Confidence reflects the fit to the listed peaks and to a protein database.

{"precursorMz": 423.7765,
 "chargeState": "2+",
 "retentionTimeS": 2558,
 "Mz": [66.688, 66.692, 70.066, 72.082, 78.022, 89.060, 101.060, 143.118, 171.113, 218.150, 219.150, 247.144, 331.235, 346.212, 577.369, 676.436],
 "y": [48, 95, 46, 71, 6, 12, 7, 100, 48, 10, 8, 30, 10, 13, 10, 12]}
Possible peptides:
1. AVVFVLAK (99%)
Matched intensity: 59%
Bonds covered: 4 of 7
From protein: GTPase Der (der, A0A0H3CA55)
Position in protein: 291-298
Order taken from the database: A1-V2, F4-V5, A7-K8
Fragment assignments:
immonium V: 72.082
a2: 143.118
b2: 171.113
y2: 218.150
int VF-CO: 219.150
int VF: 247.144
y3: 331.235
int VVF: 346.212
y5: 577.369
y6: 676.436

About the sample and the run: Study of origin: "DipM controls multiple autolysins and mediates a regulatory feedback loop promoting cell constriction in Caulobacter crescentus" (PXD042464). Source species: Caulobacter vibrioides. Recorded for this sample: strain: NA1000 derivative; material: cells; extract: anti-FLAG co-immunoprecipitation after formaldehyde crosslinking. The protease used was trypsin. Setup: Q Exactive Plus, HCD.